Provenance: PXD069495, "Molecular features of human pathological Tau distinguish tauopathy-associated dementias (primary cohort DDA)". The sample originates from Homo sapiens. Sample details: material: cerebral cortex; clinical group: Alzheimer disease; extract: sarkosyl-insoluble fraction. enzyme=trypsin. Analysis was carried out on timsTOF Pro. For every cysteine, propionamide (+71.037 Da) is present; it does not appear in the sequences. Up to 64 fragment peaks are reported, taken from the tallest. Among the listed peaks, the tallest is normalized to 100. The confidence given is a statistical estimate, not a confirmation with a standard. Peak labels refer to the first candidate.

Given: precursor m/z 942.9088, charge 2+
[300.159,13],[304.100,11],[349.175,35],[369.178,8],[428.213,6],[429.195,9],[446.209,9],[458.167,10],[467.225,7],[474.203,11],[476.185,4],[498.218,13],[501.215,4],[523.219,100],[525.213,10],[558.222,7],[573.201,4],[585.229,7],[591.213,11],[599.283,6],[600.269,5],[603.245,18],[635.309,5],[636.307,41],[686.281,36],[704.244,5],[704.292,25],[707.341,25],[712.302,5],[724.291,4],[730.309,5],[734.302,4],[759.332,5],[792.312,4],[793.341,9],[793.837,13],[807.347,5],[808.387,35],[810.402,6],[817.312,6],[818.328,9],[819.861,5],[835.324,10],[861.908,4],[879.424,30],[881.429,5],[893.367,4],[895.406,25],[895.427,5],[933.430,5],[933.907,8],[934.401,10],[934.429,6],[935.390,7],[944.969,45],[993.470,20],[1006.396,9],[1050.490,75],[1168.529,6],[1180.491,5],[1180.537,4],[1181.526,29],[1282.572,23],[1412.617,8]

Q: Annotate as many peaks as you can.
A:
349.175 y_3
523.219 y_4
636.307 y_5
707.341 y_6
808.387 y_7
879.424 y_8
993.470 y_9
1050.490 y_10
1181.526 y_11
1282.572 y_12
793.341 y_14²⁺
300.159 b_3
474.203 b_4
603.245 b_5
704.292 b_6
835.324 b_7
1006.396 b_9
819.861 y_15-H2O²⁺
585.229 b_5-H2O
686.281 b_6-H2O
817.312 b_7-H2O
446.209 a_4
933.907 precursor-H2O²⁺
934.401 precursor-NH3²⁺
476.185 internal ACET
793.837 y_14²⁺ iso1

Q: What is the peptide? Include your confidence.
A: {"LDACETMGNATAICSDK": 0.99}

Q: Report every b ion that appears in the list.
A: b3, b4, b5, b6, b7 and b9.